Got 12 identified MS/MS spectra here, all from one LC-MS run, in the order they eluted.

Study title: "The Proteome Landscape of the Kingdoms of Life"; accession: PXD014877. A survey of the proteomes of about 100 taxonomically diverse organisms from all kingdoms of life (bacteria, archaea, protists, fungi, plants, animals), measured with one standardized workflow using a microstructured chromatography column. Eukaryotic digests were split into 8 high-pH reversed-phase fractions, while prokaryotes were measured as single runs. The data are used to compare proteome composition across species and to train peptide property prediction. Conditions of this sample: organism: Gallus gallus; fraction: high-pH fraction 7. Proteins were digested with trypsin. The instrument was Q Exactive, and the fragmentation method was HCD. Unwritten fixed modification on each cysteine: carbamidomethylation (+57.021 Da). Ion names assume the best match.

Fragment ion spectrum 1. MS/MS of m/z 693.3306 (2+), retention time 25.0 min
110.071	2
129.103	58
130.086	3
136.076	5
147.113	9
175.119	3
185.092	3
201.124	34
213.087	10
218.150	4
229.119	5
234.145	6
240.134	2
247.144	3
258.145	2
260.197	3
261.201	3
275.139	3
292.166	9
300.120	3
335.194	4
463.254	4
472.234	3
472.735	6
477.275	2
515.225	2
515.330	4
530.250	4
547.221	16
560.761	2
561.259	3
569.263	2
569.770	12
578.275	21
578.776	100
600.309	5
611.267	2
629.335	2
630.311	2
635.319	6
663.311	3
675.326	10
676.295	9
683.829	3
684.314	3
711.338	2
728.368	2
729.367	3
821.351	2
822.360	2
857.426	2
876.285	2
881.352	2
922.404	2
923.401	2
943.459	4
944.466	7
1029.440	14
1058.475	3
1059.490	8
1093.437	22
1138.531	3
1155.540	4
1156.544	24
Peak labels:
  147.113 y1 +K
  234.145 y2 +S
  335.194 y3 +T
  463.254 y4 +Q
  600.309 y5 +H
  728.368 y6 +Q
  943.459 y8 +SQ
  472.234 y8++
  1058.475 y9 +D
  1155.540 y10 +P
  578.275 y10++
  229.119 b2 +DL
  129.103 y1-H2O
  130.086 y1-NH3
  711.338 y6-NH3
  569.263 y10-H2O++
  201.124 a2
  300.120 PDS internal
  110.071 immonium H
  472.735 y8++ 13C
  569.770 y10-H2O++ 13C
  578.776 y10++ 13C
  729.367 y6 13C
  944.466 y8 13C
  1156.544 y10 13C
Best candidate: DLPDSQQHQTSK picked at isotope +2
Confidence: 99%
Modified residues: none

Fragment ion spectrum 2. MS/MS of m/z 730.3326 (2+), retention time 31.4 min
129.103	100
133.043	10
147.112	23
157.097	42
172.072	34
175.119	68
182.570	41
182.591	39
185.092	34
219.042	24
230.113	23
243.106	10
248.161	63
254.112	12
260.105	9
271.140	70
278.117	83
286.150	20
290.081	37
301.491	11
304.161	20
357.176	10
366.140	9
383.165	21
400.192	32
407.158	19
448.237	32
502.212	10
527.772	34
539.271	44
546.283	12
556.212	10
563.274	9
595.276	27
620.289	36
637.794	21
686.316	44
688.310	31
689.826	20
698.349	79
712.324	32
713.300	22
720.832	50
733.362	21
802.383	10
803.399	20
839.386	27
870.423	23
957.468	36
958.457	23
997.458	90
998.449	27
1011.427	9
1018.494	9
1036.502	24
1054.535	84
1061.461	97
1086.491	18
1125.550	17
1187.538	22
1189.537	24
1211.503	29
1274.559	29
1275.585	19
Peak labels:
  147.112 y1 +K
  248.161 y2 +T
  448.237 y4 +AE
  563.274 y5 +D
  620.289 y6 +G
  733.362 y7 +L
  870.423 y8 +H
  957.468 y9 +S
  1086.491 y10 +E
  1187.538 y11 +T
  637.794 y12++ +S
  686.316 y13++ +P
  185.092 b2 +SP
  502.212 b5 +STE
  839.386 b8 +SHL
  1011.427 b10 +GD
  1211.503 b12 +AE
  129.103 y1-H2O
  254.112 b3-H2O
  157.097 a2
  720.832 prec-H2O++
  357.176 LGDA internal
Best candidate: SPSTESHLGDAETK picked at isotope +1
Confidence: 90%
Modified residues: none | From protein: Adducin 2 (ADD2, A0A8V0ZA30) | Protein's organism: Gallus gallus

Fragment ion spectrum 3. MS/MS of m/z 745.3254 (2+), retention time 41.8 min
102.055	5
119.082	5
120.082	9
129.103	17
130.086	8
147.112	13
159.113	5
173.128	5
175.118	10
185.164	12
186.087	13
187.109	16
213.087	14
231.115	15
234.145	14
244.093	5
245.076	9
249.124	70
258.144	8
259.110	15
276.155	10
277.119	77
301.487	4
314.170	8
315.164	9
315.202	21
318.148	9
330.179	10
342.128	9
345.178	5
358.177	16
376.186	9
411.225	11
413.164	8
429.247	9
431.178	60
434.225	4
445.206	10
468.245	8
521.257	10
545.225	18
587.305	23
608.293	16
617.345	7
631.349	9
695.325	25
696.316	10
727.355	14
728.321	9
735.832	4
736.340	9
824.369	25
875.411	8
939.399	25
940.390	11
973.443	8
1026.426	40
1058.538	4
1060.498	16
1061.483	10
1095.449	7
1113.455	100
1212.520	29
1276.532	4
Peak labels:
  147.112 y1 +K
  234.145 y2 +S
  434.225 y4 +AE
  521.257 y5 +S
  608.293 y6 +S
  695.325 y7 +S
  824.369 y8 +E
  939.399 y9 +D
  1026.426 y10 +S
  1113.455 y11 +S
  1212.520 y12 +V
  277.119 b2 +EF
  376.186 b3 +V
  129.103 y1-H2O
  130.086 y1-NH3
  345.178 y3-H2O
  1095.449 y11-H2O
  259.110 b2-H2O
  358.177 b3-H2O
  445.206 b4-H2O
  102.055 a1
  249.124 a2
  159.113 VS-CO internal
  187.109 VS internal
  245.076 DE internal
  120.082 immonium F
Best candidate: EFVSSDESSSAESK picked at isotope +1
Confidence: 99%
Modified residues: none | From protein: FACT complex subunit SSRP1 (SSRP1, Q04678) | Protein's organism: Gallus gallus

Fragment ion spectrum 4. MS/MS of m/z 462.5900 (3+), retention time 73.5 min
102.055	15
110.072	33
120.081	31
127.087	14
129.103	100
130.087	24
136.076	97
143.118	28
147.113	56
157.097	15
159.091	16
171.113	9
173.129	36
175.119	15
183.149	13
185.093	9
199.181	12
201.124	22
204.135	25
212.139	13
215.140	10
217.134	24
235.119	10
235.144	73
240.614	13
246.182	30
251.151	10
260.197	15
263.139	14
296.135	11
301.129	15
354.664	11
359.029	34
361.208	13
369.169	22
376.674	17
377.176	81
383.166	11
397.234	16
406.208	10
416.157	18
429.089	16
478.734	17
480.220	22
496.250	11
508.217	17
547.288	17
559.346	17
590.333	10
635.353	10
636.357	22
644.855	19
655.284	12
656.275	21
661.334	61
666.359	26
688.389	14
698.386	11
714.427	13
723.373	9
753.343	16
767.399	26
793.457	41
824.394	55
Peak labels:
  147.113 y1 +K
  204.135 y2 +G
  559.346 y5 +ELL
  793.457 y7 +PH
  397.234 y7++
  644.855 y12++
  185.093 b2 +PS
  480.220 b5 +SAH
  240.614 b5++
  478.734 b9++
  129.103 y1-H2O
  130.087 y1-NH3
  157.097 a2
  296.135 SAH internal
  383.166 SSAH internal
  590.333 PHELL internal
  102.055 immonium E
  110.072 immonium H
Best candidate: PSSAHLPHELLGK
Confidence: 99%
Modified residues: none | Mass error: +1.3 ppm | From protein: Small ribosomal subunit protein mS29 (DAP3, A0A8V1ADP8) | Protein's organism: Gallus gallus

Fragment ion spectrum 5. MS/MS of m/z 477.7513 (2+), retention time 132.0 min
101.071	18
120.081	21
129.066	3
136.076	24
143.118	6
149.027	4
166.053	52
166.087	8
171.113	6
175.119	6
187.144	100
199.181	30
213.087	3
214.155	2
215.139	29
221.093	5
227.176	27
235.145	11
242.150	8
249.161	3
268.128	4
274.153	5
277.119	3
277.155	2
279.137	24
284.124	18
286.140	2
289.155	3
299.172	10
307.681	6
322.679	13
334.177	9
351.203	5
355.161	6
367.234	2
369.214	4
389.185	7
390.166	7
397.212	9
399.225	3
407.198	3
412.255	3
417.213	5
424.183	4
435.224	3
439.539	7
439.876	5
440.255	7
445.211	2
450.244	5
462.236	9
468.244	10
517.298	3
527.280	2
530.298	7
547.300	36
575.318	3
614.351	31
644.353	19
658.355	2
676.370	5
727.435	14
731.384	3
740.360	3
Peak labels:
  166.053 y1 +M(ox)
  279.137 y2 +L
  407.198 y3 +Q
  740.360 y6 +YGL
  215.139 b2 +TL
  435.224 b4 +YG
  676.370 b6 +LQ
  389.185 y3-H2O
  390.166 y3-NH3
  417.213 b4-H2O
  530.298 b5-H2O
  658.355 b6-H2O
  187.144 a2
  299.172 GLQ internal
  334.177 LYG internal
  412.255 GLQL internal
  462.236 YGLQ internal
  101.071 immonium Q
  136.076 immonium Y
Best candidate: TLYGLQLM(ox)
Confidence: 99%
Modified residues: oxidation on M8 | Mass error: -1.2 ppm

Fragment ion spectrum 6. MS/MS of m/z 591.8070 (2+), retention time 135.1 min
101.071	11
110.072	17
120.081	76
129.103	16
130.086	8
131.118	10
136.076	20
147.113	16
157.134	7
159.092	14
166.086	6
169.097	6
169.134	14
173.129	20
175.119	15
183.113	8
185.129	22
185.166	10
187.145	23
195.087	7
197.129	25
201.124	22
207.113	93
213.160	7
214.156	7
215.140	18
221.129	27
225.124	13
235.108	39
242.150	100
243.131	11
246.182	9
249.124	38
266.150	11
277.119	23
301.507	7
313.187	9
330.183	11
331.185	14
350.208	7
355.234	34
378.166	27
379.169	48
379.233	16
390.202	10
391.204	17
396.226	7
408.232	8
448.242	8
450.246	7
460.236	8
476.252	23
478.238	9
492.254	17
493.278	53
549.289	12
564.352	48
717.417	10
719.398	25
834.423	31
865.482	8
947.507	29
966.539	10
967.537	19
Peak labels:
  147.113 y1 +K
  246.182 y2 +V
  448.242 y4 +SD
  549.289 y5 +T
  719.398 y7 +GL
  834.423 y8 +D
  947.507 y9 +L
  235.108 b2 +SF
  129.103 y1-H2O
  130.086 y1-NH3
  330.183 b3-H2O
  207.113 a2
  120.081 immonium F
Best candidate: SFLDGLTSDVK picked at isotope +1
Confidence: 99%
Modified residues: none | From protein: Nuclear pore complex protein (NUP107, A0A8V0YN32) | Protein's organism: Gallus gallus

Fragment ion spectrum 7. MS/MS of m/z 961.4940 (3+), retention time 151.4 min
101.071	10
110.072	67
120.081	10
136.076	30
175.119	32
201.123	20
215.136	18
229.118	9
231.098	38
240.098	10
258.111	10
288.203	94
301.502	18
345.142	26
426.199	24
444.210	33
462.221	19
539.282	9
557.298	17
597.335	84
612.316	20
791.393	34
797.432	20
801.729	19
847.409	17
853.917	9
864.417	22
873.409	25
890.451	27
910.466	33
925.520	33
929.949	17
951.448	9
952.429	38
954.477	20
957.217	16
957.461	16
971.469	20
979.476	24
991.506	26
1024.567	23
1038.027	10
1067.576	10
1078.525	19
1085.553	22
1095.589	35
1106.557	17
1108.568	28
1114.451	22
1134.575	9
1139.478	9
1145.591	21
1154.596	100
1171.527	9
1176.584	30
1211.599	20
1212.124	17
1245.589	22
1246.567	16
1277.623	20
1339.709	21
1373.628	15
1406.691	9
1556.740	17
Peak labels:
  175.119 y1 +R
  288.203 y2 +L
  597.335 y5 +PPD
  925.520 y8 +QSL
  1024.567 y9 +V
  1339.709 y12 +SDI
  1154.596 y20++
  462.221 b5
  910.466 b9
  1406.691 b13
  873.409 b16++ +HSD
  929.949 b17++ +I
  979.476 b18++ +V
  1145.591 y20-H2O++
  258.111 b3-H2O
  345.142 b4-H2O
  444.210 b5-H2O
  557.298 b6-H2O
  791.393 b8-H2O
  864.417 b16-H2O++
  1078.525 b20-NH3++
  1134.575 b21-H2O++
  201.123 SL internal
  229.118 DI internal
  101.071 immonium Q
  110.072 immonium H
  136.076 immonium Y
Best candidate: SSTSVLPHTGYIYHSDIVQSLPPDLR
Confidence: 90%
Modified residues: none | Mass error: -0.3 ppm

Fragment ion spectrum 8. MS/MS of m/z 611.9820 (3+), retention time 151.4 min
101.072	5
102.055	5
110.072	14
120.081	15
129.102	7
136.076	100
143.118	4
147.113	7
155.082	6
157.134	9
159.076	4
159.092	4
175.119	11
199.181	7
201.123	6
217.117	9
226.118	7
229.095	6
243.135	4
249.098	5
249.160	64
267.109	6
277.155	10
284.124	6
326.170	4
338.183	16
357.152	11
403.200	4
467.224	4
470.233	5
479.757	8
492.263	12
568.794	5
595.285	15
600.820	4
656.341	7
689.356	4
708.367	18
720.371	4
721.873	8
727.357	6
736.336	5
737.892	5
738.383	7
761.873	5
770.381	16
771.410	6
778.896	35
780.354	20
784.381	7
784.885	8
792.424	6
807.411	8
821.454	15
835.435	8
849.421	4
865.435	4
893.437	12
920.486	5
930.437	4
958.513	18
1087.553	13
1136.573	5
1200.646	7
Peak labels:
  175.119 y1 +R
  338.183 y2 +Y
  467.224 y3 +E
  595.285 y4 +Q
  708.367 y5 +I
  821.454 y6 +L
  958.513 y7 +H
  479.757 y7++
  1087.553 y8 +E
  1200.646 y9 +L
  600.820 y9++
  721.873 y11++ +NQ
  778.896 y12++ +N
  835.435 y13++ +I
  277.155 b2 +YI
  656.341 y10-NH3++
  770.381 y12-NH3++
  249.160 a2
  229.095 NN internal
  243.135 LE internal
  249.098 EH-H2O internal
  267.109 EH internal
  357.152 NNQ internal
  470.233 INNQ internal
  101.072 immonium Q
  102.055 immonium E
  110.072 immonium H
  136.076 immonium Y
Best candidate: YINNQLEHLIQEYR picked at isotope +1
Confidence: 99%
Modified residues: none | From protein: Intraflagellar transport protein 57 homolog (IFT57, A0A8V0XN99) | Protein's organism: Gallus gallus

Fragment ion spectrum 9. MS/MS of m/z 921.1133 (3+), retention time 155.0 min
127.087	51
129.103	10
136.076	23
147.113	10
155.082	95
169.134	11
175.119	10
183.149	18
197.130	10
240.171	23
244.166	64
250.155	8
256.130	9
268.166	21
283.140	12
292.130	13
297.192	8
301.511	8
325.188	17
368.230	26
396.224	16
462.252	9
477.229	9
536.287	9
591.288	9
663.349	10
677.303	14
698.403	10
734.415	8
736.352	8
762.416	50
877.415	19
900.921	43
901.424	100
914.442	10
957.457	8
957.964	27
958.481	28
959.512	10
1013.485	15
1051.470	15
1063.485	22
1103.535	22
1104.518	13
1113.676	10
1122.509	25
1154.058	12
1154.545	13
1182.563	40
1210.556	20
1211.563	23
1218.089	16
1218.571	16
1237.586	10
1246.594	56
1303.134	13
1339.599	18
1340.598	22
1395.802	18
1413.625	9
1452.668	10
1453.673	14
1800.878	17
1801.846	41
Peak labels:
  175.119 y1 +R
  477.229 y4 +CAA
  677.303 y6 +AE
  877.415 y8 +SL
  1063.485 y10 +GE
  1210.556 y11 +F
  1339.599 y12 +E
  1452.668 y13 +L
  900.921 y17++
  957.457 y18++ +L
  1103.535 y20++ +YQ(deam)
  1154.058 y21++ +T
  1182.563 y22++ +G
  1218.089 y23++ +A
  1246.594 y24++ +G
  1303.134 y25++ +I
  155.082 b2 +GP
  268.166 b3 +I
  325.188 b4 +G
  396.224 b5 +A
  1013.485 y19-NH3++
  1237.586 y24-H2O++
  250.155 b3-H2O
  536.287 b7-H2O
  127.087 a2
  240.171 a3
  297.192 a4
  368.230 a5
  914.442 prec-H2O+++
  591.288 PGGHLE internal
  136.076 immonium Y
  901.424 y17++ 13C
  957.964 y18++ 13C
  1211.563 y11 13C
  1340.598 y12 13C
  1453.673 y13 13C
Best candidate: GPIGAGTYQ(deam)LPGGHLEFGESLAECAAR picked at isotope +2
Confidence: 90%
Modified residues: deamidation on Q9 | From protein: Nucleotide triphosphate diphosphatase NUDT15 (NUDT15, A0A8V0XEZ2) | Protein's organism: Gallus gallus

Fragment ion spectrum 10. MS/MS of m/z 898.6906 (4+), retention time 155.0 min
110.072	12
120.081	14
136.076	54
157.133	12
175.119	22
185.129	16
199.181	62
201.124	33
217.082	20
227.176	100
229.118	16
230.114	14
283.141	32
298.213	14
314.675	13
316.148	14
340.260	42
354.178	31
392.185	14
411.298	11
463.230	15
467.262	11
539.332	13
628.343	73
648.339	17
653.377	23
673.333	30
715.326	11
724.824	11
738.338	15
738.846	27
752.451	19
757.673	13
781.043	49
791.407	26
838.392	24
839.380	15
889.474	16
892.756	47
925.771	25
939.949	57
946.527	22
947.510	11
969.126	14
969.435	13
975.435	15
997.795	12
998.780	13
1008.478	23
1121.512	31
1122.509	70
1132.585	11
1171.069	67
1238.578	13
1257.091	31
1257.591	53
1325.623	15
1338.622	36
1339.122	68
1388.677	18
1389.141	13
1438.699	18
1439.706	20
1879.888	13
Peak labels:
  175.119 y1 +R
  539.332 y5
  653.377 y6 +N
  752.451 y7 +V
  946.527 y9 +GH
  648.339 y11++ +YW
  939.949 y16++
  1008.478 y17++ +H
  1171.069 y20++ +PEV
  781.043 y20+++
  1257.091 y22++ +GD
  838.392 y22+++
  1338.622 y23++ +Y
  892.756 y23+++
  925.771 y24+++ +V
  997.795 y26+++ +SE
  227.176 b2 +LL
  340.260 b3 +L
  411.298 b4 +A
  199.181 a2
  157.133 LA-CO internal
  185.129 LA internal
  201.124 EV-CO internal
  217.082 SE internal
  229.118 EV internal
  298.213 LLA internal
  316.148 SEV internal
  392.185 EVY internal
  463.230 PEVH internal
  110.072 immonium H
  136.076 immonium Y
  1257.591 y22++ 13C
  1339.122 y23++ 13C
Best candidate: LLLASTSEVYGDPEVHPQNEDYWGHVNPIGPR picked at isotope +2
Confidence: 99%
Modified residues: none

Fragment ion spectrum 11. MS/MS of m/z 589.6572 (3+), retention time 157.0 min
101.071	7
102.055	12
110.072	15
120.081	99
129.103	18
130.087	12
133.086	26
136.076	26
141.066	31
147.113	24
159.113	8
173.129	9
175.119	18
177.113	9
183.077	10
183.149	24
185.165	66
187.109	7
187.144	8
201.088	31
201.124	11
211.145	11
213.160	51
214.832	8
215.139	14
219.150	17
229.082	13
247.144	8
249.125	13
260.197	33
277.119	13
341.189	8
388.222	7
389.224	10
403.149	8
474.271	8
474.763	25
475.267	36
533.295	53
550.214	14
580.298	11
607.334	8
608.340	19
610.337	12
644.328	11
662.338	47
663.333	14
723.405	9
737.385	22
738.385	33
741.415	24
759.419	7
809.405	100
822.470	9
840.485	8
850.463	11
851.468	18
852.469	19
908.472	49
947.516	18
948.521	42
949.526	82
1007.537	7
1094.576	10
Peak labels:
  147.113 y1 +K
  260.197 y2 +I
  533.295 y5 +GTD
  662.338 y6 +E
  809.405 y7 +F
  908.472 y8 +V
  1007.537 y9 +V
  1094.576 y10 +S
  213.160 b2 +LV
  759.419 b8
  129.103 y1-H2O
  130.087 y1-NH3
  644.328 y6-H2O
  741.415 b8-H2O
  840.485 b9-H2O
  185.165 a2
  159.113 SV-CO internal
  187.109 SV internal
  187.144 LT-CO internal
  215.139 LT internal
  219.150 VF-CO internal
  247.144 VF internal
  249.125 FE-CO internal
  277.119 FE internal
  403.149 EGTD internal
  102.055 immonium E
  120.081 immonium F
Best candidate: LVLTSSASVVFEGTDIK picked at isotope +1
Confidence: 99%
Modified residues: none | From protein: Sterol-4-alpha-carboxylate 3-dehydrogenase, decarboxylating (NSDHL, A0A8V0YP23) | Protein's organism: Gallus gallus

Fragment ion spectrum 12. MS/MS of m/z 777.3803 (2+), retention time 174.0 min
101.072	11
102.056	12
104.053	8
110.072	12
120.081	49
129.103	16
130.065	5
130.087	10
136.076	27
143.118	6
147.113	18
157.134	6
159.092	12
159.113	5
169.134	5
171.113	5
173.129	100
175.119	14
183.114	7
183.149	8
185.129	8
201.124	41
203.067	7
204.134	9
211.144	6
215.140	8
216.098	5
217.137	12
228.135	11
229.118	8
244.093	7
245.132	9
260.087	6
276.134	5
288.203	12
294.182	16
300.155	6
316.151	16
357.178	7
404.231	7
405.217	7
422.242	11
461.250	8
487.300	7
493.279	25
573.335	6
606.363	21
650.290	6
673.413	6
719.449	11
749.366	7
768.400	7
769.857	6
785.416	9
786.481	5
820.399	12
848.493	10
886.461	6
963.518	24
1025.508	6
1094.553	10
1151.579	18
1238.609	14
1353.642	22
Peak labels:
  147.113 y1 +K
  294.182 y2 +F
  422.242 y3 +Q
  493.279 y4 +A
  606.363 y5 +L
  719.449 y6 +I
  848.493 y7 +E
  963.518 y8 +D
  1094.553 y9 +M
  1151.579 y10 +G
  1238.609 y11 +S
  1353.642 y12 +N(deam)
  201.124 b2 +SL
  316.151 b3 +N(deam)
  129.103 y1-H2O
  130.087 y1-NH3
  404.231 y3-H2O
  405.217 y3-NH3
  183.114 b2-H2O
  173.129 a2
  157.134 LA-CO internal
  185.129 LA internal
  203.067 N(deam)S internal
  229.118 LN(deam) internal
  260.087 N(deam)SG internal
  276.134 QF internal
  101.072 immonium Q
  102.056 immonium E
  104.053 immonium M
  120.081 immonium F
Best candidate: SLN(deam)SGMDEILAQFK
Confidence: 90%
Modified residues: deamidation on N3 | Mass error: +1.1 ppm